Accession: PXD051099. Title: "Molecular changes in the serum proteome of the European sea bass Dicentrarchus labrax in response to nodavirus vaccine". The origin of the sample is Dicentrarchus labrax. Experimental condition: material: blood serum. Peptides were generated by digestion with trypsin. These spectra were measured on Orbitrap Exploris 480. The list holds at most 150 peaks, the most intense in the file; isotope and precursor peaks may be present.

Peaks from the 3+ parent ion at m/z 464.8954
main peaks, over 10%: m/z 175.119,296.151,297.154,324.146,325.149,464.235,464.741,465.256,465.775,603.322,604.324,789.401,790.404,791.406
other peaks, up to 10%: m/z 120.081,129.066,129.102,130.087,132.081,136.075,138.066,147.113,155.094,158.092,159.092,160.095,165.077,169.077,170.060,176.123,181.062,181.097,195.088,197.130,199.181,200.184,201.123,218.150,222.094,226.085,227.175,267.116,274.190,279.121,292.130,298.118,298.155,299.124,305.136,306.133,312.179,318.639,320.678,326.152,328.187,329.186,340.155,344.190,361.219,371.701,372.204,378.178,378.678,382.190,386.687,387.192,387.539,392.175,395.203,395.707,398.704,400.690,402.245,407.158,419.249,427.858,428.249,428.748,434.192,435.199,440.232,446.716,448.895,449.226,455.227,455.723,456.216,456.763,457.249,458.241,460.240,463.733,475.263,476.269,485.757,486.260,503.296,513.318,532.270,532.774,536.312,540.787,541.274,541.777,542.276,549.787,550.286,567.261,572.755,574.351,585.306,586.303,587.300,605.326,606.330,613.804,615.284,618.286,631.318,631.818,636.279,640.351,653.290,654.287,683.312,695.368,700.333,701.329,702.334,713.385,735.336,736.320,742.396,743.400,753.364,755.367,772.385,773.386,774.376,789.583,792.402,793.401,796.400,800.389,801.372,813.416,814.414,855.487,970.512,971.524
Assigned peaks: 175.119 [y1], 312.179 [y2], 440.232 [y3], 328.187 [y5^2], 742.396 [y6], 371.701 [y6^2], 855.487 [y7], 428.249 [y7^2], 970.512 [y8], 485.757 [y8^2], 549.787 [y9^2], 631.318 [y10^2], 158.092 [y1-NH3], 540.787 [y9-H2O^2], 541.274 [y9-NH3^2], 267.116 [a2], 136.075 [Imm-Y], 176.123 [y1 isotope], 372.204 [y6^2 isotope], 428.748 [y7^2 isotope], 486.260 [y8^2 isotope], 541.777 [y9-NH3^2 isotope], 542.276 [y9-NH3^2 2nd isotope], 550.286 [y9^2 isotope], 631.818 [y10^2 isotope], 743.400 [y6 isotope]
Rank 1: MYQDLSSKQHR (0.99)
Precursor error: +2.0 ppm
Explained intensity: 13%
Protein match: Angiotensinogen (agt, A0A8C4E112)